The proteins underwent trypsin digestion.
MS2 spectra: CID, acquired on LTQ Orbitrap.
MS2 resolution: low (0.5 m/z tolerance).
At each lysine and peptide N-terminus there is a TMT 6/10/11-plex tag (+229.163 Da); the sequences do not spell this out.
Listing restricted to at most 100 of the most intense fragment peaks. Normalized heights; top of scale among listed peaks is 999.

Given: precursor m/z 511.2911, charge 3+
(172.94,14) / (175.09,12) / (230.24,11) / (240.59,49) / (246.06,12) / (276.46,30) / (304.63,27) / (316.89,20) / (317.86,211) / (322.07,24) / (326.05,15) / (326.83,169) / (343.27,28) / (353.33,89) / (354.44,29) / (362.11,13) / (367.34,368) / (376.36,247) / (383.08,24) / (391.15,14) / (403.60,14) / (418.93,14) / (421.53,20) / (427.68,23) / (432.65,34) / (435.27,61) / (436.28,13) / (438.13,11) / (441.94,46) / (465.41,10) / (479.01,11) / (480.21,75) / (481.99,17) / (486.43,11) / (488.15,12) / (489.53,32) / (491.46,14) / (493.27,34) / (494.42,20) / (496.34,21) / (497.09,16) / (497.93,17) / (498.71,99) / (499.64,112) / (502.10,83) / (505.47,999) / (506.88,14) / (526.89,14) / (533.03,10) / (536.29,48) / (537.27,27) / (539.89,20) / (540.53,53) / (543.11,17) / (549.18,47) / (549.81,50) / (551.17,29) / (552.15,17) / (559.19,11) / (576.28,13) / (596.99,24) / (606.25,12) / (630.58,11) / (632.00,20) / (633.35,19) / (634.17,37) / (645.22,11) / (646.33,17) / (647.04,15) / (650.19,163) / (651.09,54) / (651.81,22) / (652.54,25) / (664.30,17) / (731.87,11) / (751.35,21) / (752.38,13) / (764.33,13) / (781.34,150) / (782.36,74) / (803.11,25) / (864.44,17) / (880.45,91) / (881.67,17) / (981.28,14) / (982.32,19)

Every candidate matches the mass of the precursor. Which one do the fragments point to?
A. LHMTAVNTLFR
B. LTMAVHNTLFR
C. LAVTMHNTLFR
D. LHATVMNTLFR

D, LHATVMNTLFR. Matched b and y fragment ions: 14 for A, 13 for B, 11 for C and 25 for D.

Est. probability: 0.99
Peak identities:
y2+ 322.07
y3+ 435.27
y4+ 536.29
y5+ 650.19
y6+ 781.34
y7+ 880.45
b1+ 343.27
b2+ 480.21
b2++ 240.59
b3+ 551.17
b4++ 326.83
b5+ 751.35
b5++ 376.36
b6++ 441.94
b7++ 498.71
b8++ 549.18
b4-H2O++ 317.86
b5-H2O++ 367.34
prec-H2O+++ 505.47
y3+ isotope 436.28
y5+ isotope 651.09
b5+ isotope 752.38
y6+ isotope 782.36